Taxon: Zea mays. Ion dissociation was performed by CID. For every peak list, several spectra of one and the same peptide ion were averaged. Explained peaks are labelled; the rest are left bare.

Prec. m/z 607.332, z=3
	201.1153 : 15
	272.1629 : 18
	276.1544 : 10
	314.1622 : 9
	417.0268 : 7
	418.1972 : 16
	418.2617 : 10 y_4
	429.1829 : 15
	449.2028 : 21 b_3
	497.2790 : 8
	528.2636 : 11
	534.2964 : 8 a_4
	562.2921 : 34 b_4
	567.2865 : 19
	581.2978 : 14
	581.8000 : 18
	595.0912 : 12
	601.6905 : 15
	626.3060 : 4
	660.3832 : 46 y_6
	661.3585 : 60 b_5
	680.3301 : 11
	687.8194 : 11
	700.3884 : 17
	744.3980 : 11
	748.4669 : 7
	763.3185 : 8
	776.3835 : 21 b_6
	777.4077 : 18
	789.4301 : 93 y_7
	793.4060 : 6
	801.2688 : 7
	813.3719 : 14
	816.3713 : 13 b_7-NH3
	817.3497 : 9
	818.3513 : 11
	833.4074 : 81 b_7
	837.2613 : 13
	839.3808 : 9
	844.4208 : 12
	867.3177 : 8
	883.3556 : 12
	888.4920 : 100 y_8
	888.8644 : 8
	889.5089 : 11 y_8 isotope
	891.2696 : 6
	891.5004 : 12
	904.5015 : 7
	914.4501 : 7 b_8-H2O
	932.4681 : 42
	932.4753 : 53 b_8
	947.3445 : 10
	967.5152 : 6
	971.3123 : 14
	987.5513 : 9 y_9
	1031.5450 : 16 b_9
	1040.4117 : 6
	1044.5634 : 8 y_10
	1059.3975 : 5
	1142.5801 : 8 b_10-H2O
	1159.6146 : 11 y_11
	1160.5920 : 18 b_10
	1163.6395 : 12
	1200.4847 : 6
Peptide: RYEIVN[+0.9840]GVVEIEGITK
How sure: 99%
Modified residues: deamidation on N6
Bonds covered: 9 of 15
Order not shown by the fragments: R1-E3, I11-E12, G13-K16